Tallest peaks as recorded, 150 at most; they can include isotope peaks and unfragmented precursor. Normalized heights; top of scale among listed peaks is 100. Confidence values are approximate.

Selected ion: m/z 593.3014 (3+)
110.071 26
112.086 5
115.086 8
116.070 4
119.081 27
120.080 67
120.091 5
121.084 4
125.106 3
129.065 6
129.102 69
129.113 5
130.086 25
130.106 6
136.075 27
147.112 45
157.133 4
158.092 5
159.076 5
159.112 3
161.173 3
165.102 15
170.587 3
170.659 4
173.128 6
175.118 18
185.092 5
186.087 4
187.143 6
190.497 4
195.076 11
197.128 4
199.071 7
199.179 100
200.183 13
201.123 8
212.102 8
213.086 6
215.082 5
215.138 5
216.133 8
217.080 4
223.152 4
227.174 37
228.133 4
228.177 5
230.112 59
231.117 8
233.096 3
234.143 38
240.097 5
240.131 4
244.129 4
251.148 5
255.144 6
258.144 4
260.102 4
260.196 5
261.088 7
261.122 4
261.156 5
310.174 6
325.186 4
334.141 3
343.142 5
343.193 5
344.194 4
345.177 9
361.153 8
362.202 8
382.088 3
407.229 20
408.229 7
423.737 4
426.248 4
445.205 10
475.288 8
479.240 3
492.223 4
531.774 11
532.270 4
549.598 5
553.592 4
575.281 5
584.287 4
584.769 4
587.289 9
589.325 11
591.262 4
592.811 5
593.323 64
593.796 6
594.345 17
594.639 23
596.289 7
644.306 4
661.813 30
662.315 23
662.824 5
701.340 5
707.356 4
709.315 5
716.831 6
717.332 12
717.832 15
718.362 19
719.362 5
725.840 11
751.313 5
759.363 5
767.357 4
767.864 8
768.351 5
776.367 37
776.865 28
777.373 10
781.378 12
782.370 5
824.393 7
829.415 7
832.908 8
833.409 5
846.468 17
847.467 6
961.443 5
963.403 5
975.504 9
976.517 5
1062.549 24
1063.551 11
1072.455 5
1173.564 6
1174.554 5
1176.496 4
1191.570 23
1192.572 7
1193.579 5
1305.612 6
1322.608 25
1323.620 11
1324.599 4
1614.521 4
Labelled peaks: 129.102 -> y1-18, 130.086 -> y1-17, 130.106 -> y1-18 isotope, 147.112 -> y1, 187.143 -> int. LT-28, 197.128 -> int. LT-18, 199.071 -> int. ES-18, 199.179 -> a2, 200.183 -> a2 isotope, 212.102 -> int. TQ-18, 215.138 -> int. LT, 216.133 -> y2-18, 217.080 -> int. ES, 227.174 -> b2, 228.133 -> int. NL, 228.177 -> b2 isotope, 230.112 -> int. TQ, 231.117 -> int. TQ isotope, 233.096 -> int. ME-28, 234.143 -> y2, 240.131 -> int. EK-18, 258.144 -> int. EK, 261.088 -> int. ME, 343.142 -> int. TQM-18, 345.177 -> y3-17, 361.153 -> int. TQM, 362.202 -> y3, 423.737 -> y7^2+, 475.288 -> y4, 531.774 -> y9^2+, 587.289 -> y10-18^2+, 589.325 -> y5, 596.289 -> y10^2+, 661.813 -> y11^2+, 662.315 -> y11^2+ isotope, 701.340 -> y6-17, 716.831 -> y12-18^2+, 717.332 -> y12-17^2+, 717.832 -> y12-17^2+ isotope, 718.362 -> y6, 719.362 -> y6 isotope, 725.840 -> y12^2+, 767.357 -> y13-18^2+, 767.864 -> y13-17^2+, 776.367 -> y13^2+, 776.865 -> y13^2+ isotope, 777.373 -> y13^2+ 2nd isotope, 824.393 -> y14-17^2+, 832.908 -> y14^2+, 833.409 -> y14^2+ isotope, 846.468 -> y7, 847.467 -> y7 isotope, 975.504 -> y8, 1062.549 -> y9, 1063.551 -> y9 isotope, 1173.564 -> y10-18, 1191.570 -> y10, 1192.572 -> y10 isotope, 1193.579 -> y10 2nd isotope, 1305.612 -> y11-17, 1322.608 -> y11, 1323.620 -> y11 isotope
Candidate peptides:
1. LLTQMESEKENLQSK	near certain
PTMs: none | Molecular formula: C74H128N20O28S | Calculated monoisotopic mass: 1776.8928 Da | Explained intensity: 59% | Bonds covered: 14 of 14 | Protein: Centromere protein F (CENPF, P49454) | Taxon: Homo sapiens | Measured neutral mass: 1776.882 Da

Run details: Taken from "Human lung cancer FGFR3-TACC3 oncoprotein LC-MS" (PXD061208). Sample origin: Homo sapiens. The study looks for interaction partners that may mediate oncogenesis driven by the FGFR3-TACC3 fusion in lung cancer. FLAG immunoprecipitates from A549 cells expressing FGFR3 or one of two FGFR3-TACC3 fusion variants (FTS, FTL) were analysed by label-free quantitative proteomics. The sample: strain: A549; material: cell lysate immunoprecipitate; extract: anti-FLAG immunoprecipitation. Digested with trypsin. Run on Orbitrap Exploris 480, fragmented with HCD.